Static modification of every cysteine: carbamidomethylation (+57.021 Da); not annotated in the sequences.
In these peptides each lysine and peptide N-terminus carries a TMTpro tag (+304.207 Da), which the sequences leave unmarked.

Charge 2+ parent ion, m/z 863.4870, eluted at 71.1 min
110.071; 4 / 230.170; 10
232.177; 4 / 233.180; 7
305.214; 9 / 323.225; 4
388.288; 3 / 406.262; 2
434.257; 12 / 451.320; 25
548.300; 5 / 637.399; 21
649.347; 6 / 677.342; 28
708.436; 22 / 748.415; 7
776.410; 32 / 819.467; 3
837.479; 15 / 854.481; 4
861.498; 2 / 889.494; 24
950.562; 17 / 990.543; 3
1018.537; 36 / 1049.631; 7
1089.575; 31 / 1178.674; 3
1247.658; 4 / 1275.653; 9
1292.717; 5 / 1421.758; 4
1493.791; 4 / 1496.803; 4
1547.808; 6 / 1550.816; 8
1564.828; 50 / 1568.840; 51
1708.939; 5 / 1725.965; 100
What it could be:
  ENEVLEAWK (0.99)
Calculated mass: 1724.9594 Da
Observed mass: 1724.959 Da
Annotation: parent = 1725.965, b6 = 1018.537, b4 = 776.410, b7 = 1089.575, b3 = 677.342, y1 = 451.320, b5 = 889.494, y3 = 708.436, y2 = 637.399, y5 = 950.562, y4 = 837.479, b1 = 434.257, whole tag = 305.214, b8 = 1275.653, y6 = 1049.631, a4 = 748.415, a3 = 649.347, b2 = 548.300, y8 = 1292.717, a8 = 1247.658, parent-18^2 = 854.481, a6 = 990.543, y7 = 1178.674, y4-18 = 819.467, a5 = 861.498, a1 = 406.262

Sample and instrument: The sample was sourced from Rattus norvegicus. Sample conditions: material: hippocampus; time: aged (70 weeks old at start); tmt mix: ethanol gavage and water gavage rats; fraction: 21. Digestion protease: trypsin. Recorded on Q Exactive HF.